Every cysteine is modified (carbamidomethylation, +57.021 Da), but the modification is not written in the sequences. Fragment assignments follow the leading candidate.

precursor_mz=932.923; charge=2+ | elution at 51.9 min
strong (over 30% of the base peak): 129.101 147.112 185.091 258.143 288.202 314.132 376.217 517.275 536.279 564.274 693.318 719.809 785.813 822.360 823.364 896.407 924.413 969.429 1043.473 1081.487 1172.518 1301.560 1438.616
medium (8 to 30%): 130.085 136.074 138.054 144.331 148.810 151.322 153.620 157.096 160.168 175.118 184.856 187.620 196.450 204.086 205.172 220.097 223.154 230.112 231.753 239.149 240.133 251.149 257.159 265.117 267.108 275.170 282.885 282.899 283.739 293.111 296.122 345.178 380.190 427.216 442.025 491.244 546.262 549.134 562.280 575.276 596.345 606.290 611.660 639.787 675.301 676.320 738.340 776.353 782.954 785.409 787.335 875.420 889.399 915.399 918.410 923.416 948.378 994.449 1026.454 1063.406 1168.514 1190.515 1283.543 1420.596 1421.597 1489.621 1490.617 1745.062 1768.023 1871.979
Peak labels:
ion	m/z
y1-H2O	129.101
y1-NH3	130.085
Imm-Y	136.074
y1	147.112
a2	157.096
b2	185.091
int LH-CO	223.154
int TQ	230.112
int LH	251.149
y2-H2O	257.159
y2-NH3	258.143
int HE	267.108
y2	275.170
b3-H2O	296.122
b3	314.132
y3	376.217
int ELH	380.190
b4	427.216
y4	491.244
a5	536.279
b5-H2O	546.262
y5	562.280
b5	564.274
int PELHE	606.290
b6-H2O	675.301
y6	676.320
b6	693.318
y12^2+	719.809
y13^2+	776.353
b7	822.360
b7 13C	823.364
y15^2+	889.399
y8	896.407
p-NH3^2+	924.413
b8	969.429
b9	1026.454
y9	1043.473
y10	1172.518
y11-H2O	1283.543
y11	1301.560
y12-H2O	1420.596
y12-NH3	1421.597
y12	1438.616
b13	1489.621
b13 13C	1490.617
Putative IDs: {"SPELHEEFGYNADTQK": "firm"}
Modified residues: none; Formula: C81H117N21O30; Matched intensity: 59%; Cleavages seen: 15 of 15; Protein: ADP-ribosylation factor interacting protein 1 (arfaptin 1) (ARFIP1, A0A671XL73); Position in protein: 341-356; Neutral mass: 1863.831 Da; Residues the ladder does not order: none

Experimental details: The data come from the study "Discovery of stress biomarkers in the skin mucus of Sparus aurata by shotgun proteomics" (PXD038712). Source organism: Sparus aurata. Sample conditions: material: skin mucus; treatment: hypoxia. Protein cleavage by trypsin. MS instrument: Q Exactive.